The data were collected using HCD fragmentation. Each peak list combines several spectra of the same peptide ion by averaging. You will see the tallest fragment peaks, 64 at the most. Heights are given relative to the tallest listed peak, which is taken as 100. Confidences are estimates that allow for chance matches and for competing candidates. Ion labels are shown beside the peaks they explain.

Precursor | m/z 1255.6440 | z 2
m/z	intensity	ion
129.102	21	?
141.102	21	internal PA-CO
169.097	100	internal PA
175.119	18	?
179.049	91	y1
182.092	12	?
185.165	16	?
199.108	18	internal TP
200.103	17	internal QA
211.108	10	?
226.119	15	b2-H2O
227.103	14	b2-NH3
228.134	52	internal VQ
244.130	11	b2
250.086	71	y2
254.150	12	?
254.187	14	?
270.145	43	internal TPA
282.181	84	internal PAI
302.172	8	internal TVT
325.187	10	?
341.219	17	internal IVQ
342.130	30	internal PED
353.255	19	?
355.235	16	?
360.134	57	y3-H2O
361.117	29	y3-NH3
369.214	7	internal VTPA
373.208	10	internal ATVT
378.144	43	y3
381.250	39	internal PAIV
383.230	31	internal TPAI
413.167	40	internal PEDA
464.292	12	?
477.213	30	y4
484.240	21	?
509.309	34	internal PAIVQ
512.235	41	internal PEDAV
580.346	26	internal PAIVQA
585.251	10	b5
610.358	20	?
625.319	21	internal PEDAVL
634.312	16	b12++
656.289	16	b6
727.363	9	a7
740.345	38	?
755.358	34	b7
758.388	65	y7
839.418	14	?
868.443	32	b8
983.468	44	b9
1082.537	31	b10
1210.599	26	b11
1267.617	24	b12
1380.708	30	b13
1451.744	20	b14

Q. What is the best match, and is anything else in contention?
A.
1) DKPEDAVLDVQGIATVTPAIVQAC[Carbamidomethyl], very high